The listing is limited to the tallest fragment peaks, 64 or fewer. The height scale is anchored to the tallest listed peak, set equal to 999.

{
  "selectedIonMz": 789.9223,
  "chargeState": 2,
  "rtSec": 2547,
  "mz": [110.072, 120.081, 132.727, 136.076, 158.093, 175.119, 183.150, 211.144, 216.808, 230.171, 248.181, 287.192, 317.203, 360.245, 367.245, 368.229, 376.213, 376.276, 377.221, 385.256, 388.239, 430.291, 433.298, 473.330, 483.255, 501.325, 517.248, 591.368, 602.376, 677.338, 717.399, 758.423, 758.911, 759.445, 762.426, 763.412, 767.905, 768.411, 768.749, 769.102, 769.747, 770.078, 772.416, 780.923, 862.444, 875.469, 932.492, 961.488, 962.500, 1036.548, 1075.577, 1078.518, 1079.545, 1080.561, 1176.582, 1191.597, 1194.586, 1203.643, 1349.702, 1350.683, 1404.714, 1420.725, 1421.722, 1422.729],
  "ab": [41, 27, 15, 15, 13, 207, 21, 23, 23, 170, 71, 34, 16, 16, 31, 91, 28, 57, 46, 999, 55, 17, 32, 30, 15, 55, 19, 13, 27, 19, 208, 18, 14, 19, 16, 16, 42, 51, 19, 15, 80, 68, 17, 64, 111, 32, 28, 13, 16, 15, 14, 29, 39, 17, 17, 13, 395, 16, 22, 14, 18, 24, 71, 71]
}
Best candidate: [TMT6plex]-GTITDASGFDPLR, probability 0.99
Mods: a TMT 6/10/11-plex tag on the N-terminus | Formula: C66[13C]4H112N17[15N]O23 | Bond coverage: 9 of 12 | Species: Rattus norvegicus
What each peak is: 120.081: immonium F | 158.093: y(1)-NH3+ | 175.119: y(1)+ | 183.150: int. PL-CO | 211.144: int. PL | 230.171: whole tag | 287.192: b(1)+ | 360.245: a(2)+ | 367.245: y(3)-H2O+ | 368.229: y(3)-NH3+ | 385.256: y(3)+ | 388.239: b(2)+ | 473.330: a(3)+ | 483.255: y(4)-NH3+ | 501.325: b(3)+ | 602.376: b(4)+ | 717.399: b(5)+ | 780.923: parent-H2O++ | 862.444: y(8)+ | 875.469: b(7)+ | 932.492: b(8)+ | 1078.518: y(10)+ | 1176.582: b(10)-H2O+ | 1191.597: y(11)+ | 1194.586: b(10)+ | 1404.714: b(12)+

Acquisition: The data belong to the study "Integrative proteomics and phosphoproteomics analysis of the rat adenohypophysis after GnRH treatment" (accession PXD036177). Sample from Rattus norvegicus. Sample details: material: adenohypophysis; multiplexed conditions: negative control and GnRH (gonadorelin) treated. The proteins underwent trypsin digestion. Run on Q Exactive HF, fragmented with HCD.